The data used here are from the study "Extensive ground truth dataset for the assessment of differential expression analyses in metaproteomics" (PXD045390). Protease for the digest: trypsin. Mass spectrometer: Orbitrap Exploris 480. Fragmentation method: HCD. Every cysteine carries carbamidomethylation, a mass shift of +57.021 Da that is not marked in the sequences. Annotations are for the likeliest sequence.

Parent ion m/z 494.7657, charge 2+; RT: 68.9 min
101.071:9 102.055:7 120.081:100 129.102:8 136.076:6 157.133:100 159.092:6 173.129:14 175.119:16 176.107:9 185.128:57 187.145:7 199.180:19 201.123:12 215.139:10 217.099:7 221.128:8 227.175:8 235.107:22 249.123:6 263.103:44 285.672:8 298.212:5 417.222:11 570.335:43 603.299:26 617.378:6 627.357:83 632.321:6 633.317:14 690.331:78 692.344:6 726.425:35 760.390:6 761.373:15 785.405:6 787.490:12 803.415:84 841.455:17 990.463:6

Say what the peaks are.
175.119 y1 +R; 570.335 y5; 285.672 y5^2+; 627.357 y6 +G; 726.425 y7 +V; 841.455 y8 +D; 263.103 b2 +FD; 235.107 a2; 101.071 immonium Q; 120.081 immonium F

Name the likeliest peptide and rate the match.
  FDVGPGQLR (prob. 0.99)

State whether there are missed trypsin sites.
No missed sites.

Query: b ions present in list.
b2.

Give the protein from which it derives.
Outer membrane transport protein (RL2036, Q1MHN5, Rhizobium johnstonii), residues 148 to 156 (other genes whose proteins hold it: 8).

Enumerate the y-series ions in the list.
y1, y5, y6, y7 and y8.